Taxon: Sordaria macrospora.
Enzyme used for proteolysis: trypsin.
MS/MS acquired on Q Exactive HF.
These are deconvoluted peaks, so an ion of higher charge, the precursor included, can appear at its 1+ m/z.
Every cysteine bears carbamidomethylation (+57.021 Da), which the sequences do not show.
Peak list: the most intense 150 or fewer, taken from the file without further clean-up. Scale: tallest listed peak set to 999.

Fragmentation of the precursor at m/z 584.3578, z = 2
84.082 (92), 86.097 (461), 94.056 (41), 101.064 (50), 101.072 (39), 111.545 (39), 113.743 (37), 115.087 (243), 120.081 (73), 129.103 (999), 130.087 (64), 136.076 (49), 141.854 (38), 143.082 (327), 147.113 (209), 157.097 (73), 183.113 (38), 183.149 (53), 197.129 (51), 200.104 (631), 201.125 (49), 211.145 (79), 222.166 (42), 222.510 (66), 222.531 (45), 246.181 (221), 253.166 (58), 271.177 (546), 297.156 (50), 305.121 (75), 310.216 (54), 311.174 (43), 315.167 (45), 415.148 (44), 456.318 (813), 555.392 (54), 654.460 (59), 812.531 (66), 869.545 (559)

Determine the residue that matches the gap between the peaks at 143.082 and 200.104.
That is a gap of 57.022, so it matches glycine (G) (residue mass 57.021).

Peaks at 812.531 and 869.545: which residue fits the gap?
The gap comes to 57.014. The residue that fits is glycine (G), residue mass 57.021.

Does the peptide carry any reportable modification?
No, none to report.

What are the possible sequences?
AAGVGGTVVPIVK
Match confidence: 0.99
Other possibilities: none

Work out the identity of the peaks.
immonium K-NH3: 84.082
immonium L/I: 86.097
a2: 115.087
y1-H2O: 129.103
y1-NH3: 130.087
b2: 143.082
y1: 147.113
internal GV: 157.097
internal TV-H2O: 183.113
internal PI-CO: 183.149
internal VP: 197.129
b3: 200.104
internal TV: 201.125
internal PI: 211.145
y2: 246.181
internal VPI: 310.216
internal VGGT: 315.167
y4: 456.318
y5: 555.392
y6: 654.460
y8: 812.531
y9: 869.545